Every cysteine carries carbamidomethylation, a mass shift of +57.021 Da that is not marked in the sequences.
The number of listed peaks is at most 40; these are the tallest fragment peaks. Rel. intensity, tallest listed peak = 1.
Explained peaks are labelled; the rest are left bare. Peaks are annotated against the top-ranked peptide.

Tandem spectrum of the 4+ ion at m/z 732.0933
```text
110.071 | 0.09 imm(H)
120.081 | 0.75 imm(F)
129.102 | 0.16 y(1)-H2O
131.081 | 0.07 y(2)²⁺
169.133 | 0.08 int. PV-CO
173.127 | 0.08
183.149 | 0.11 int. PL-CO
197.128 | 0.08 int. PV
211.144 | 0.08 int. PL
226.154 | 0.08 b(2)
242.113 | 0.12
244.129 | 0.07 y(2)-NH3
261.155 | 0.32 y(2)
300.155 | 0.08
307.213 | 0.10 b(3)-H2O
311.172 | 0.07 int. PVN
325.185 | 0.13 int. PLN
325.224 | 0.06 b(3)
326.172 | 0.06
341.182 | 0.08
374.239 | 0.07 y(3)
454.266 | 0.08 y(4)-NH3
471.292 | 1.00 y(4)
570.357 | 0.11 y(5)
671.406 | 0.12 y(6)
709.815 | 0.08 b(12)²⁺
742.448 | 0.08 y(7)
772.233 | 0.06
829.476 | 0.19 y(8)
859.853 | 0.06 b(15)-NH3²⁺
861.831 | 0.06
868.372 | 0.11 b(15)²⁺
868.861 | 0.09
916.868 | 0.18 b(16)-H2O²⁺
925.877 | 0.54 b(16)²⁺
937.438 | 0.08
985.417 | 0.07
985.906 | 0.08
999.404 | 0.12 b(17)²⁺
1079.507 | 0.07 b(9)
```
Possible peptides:
#1 KPVNYSQFDHSDSDDDFVSATVPLNK [0.99]
Modifications: none | Calculated monoisotopic mass: 2924.3464 Da | Error: -0.8 ppm | Bond coverage: 14 of 25

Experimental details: Sample conditions: run type: standard. Precursors were fragmented using HCD. Material: synthetic peptides.